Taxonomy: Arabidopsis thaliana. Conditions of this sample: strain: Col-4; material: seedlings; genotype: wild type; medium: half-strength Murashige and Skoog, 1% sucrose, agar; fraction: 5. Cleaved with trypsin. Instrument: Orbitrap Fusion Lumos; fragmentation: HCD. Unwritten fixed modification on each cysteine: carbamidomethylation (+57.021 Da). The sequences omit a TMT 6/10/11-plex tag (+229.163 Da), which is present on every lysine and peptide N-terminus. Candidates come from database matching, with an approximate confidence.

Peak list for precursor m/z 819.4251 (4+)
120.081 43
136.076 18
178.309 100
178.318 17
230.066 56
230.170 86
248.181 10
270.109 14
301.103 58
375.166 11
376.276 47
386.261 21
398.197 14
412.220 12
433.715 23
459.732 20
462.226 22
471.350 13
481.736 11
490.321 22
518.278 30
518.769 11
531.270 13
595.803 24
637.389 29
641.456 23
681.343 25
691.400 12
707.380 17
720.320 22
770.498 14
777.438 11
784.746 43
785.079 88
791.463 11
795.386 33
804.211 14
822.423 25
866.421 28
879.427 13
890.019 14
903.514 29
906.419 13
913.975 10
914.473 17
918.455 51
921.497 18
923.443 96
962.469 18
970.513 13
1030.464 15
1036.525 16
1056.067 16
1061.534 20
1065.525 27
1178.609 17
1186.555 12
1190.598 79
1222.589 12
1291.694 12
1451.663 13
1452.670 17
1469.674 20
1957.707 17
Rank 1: no reliable match
Precursor neutral mass: 3273.671 Da